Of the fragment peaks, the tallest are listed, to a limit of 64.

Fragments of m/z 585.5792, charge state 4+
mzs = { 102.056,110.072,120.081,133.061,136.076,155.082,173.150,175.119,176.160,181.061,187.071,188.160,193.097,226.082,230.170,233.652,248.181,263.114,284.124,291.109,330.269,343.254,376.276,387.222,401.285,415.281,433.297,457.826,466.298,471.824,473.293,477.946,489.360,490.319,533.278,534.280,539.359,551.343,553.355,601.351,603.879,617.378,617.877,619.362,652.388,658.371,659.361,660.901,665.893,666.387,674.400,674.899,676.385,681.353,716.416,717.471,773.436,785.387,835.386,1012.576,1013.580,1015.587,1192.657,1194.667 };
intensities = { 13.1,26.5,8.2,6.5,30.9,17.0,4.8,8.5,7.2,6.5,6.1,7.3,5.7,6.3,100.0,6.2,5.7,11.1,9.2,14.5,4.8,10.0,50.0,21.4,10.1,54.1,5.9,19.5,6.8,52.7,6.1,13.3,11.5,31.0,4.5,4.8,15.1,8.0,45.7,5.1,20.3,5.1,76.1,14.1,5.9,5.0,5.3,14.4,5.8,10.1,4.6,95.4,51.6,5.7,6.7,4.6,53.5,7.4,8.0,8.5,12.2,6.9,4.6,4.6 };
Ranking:
#1 (+229.16)-LK(+229.16)EIYENMSPGENK(+229.16): 65%
#2 (+229.16)-LK(+229.16)EIYENM(+15.99)APGENK(+229.16): 25%
The evidence is split between these peptides.
Measured neutral mass: 2338.288 Da
Ion assignments for the leading candidate: 376.28 = y1 | 490.32 = y2 | 619.36 = y3 | 676.39 = y4 | 773.44 = y5 | 387.22 = y5++ | 343.25 = b1 | 415.28 = b3++ | 471.82 = b4++ | 553.36 = b5++ | 617.88 = b6++ | 674.90 = b7++ | 473.29 = y2-NH3 | 601.35 = y3-H2O | 658.37 = y4-H2O | 659.36 = y4-NH3 | 665.89 = b7-H2O++ | 666.39 = b7-NH3++ | 155.08 = internal PG | 187.07 = internal GE | 284.12 = internal PGE | 102.06 = immonium E | 136.08 = immonium Y | 230.17 = cleaved tag

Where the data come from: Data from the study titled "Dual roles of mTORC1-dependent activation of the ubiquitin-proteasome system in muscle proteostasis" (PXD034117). Derived from Mus musculus. Recorded for this sample: material: skeletal muscle. Protease used: trypsin. For these measurements the instrument was Q Exactive HF.